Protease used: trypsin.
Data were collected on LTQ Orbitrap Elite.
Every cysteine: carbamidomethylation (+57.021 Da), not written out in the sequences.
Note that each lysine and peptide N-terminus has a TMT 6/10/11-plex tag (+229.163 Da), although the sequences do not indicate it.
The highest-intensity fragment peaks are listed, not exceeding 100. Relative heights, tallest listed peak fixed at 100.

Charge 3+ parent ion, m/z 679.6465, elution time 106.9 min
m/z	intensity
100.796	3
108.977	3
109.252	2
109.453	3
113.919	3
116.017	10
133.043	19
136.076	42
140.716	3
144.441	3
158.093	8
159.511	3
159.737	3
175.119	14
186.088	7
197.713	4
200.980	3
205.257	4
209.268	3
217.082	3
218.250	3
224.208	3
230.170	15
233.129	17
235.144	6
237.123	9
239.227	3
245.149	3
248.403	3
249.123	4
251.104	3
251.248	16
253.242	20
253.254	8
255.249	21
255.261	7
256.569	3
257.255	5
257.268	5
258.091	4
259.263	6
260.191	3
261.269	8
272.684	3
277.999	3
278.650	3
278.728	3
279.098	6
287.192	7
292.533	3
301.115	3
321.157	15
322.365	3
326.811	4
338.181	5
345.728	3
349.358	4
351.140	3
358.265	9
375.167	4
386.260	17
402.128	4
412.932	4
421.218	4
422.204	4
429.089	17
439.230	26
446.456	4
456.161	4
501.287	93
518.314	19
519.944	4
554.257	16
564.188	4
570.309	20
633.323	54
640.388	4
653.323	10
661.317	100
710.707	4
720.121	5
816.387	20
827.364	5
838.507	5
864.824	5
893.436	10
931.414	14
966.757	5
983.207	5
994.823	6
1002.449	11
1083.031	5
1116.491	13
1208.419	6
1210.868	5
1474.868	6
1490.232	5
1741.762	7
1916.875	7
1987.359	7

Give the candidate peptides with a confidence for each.
GVDCPYNADYVDTYR (prob. 99%)

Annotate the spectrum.
133.04 imm C(cam); 136.08 imm Y; 158.09 y_1-NH3; 175.12 y_1; 186.09 internal NA; 217.08 internal DT; 230.17 whole tag; 251.10 internal DY-CO; 258.09 internal CP; 279.10 internal DY; 287.19 b_1; 301.12 internal NAD; 321.16 y_2-NH3; 338.18 y_2; 358.27 a_2; 375.17 internal PYN; 386.26 b_2; 421.22 y_3-H2O; 422.20 y_3-NH3; 439.23 y_3; 501.29 b_3; 554.26 y_4; 633.32 a_4; 653.32 y_5; 661.32 b_4; 816.39 y_6; 931.41 y_7; 1002.45 y_8; 1116.49 y_9

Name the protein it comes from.
Amine oxidase (A0A3Q2ECD6), residues 392 to 406.

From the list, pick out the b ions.
b1, b2, b3 and b4.